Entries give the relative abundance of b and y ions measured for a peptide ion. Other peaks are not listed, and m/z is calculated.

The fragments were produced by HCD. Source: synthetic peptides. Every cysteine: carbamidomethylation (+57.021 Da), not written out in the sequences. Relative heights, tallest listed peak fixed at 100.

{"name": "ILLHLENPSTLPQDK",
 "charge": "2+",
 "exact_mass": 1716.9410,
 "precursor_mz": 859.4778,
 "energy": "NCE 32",
 "mz": [487.251,885.468,689.852,1241.637,262.140,1128.553,227.175,477.318,833.488,147.113,590.402,999.511,1231.704,719.445,746.394,1378.696,600.335,701.383],
 "rel_int": [100,29,28,27,26,25,21,19,16,15,14,14,14,11,8,8,7,7],
 "assignment": ["y4","y8","y12^2","y11","y2","y10","b2","b4","b7","y1","b5","y9","b11","b6","y13^2","y12","y5","y6"]}

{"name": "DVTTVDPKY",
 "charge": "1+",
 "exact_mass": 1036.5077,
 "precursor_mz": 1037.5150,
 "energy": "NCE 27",
 "mz": [407.229,522.256,417.198,310.176,316.150,823.420,215.103,621.324,631.293,722.372,922.488,516.266],
 "rel_int": [100,11,10,8,6,4,3,3,3,3,2,1],
 "assignment": ["y3","y4","b4","y2","b3","y7","b2","y5","b6","y6","y8","b5"]}

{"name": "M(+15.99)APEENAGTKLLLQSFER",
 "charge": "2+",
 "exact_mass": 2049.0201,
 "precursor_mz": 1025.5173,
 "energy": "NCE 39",
 "mz": [1291.737,175.119,1005.573,892.489,779.405,916.481,1476.817,666.321,1234.715,1362.774,538.262,1133.668,1605.859,451.230,219.080],
 "rel_int": [100,75,73,71,50,47,45,43,41,37,33,32,18,17,16],
 "assignment": ["y11","y1","y8","y7","y6","y16^2","y13","y5","y10","y12","y4","y9","y14","y3","b2"]}

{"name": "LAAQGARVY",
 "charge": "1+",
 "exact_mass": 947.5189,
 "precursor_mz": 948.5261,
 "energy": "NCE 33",
 "mz": [668.384,384.224,185.128,767.452,256.166,441.246,512.283,565.309,437.251,764.405,693.368],
 "rel_int": [100,33,25,22,16,15,13,13,10,10,9],
 "assignment": ["b7","b4","b2","b8","b3","b5","b6","y5","y3","y7","y6"]}